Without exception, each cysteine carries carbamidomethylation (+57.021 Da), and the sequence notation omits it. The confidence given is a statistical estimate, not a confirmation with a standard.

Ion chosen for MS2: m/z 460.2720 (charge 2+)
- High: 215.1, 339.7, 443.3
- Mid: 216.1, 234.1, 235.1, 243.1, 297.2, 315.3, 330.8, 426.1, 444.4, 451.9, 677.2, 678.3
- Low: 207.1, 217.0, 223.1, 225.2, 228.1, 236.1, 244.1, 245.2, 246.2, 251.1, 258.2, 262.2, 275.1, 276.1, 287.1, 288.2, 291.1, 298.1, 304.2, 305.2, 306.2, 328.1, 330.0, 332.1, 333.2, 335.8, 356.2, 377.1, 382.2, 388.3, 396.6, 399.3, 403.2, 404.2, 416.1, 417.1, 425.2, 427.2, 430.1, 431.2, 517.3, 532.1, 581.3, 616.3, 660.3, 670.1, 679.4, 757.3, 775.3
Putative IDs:
* EIPHPAKK (80%)
Ions assigned:
- y4, 443.3
- y6²⁺, 339.7
- a2, 215.1
- y4+i, 444.4
- y4-NH3, 426.1
- y6, 677.2
- b2, 243.1
- y4-H2O, 425.2
- y2, 275.1
- y4-NH3+i, 427.2
- y3-H2O, 328.1
- y6-NH3, 660.3
- b2-H2O, 225.2

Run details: The sample analysed here came from Bacillus subtilis subsp. subtilis NCIB 3610 = ATCC 6051 = DSM 10. Conditions of this sample: strain: NCIB 3610; material: pellicle biofilm cells; time: 28 h. The digest was prepared with trypsin. The method of fragmentation was HCD. Low-resolution MS/MS; allow 0.5 m/z on fragment masses.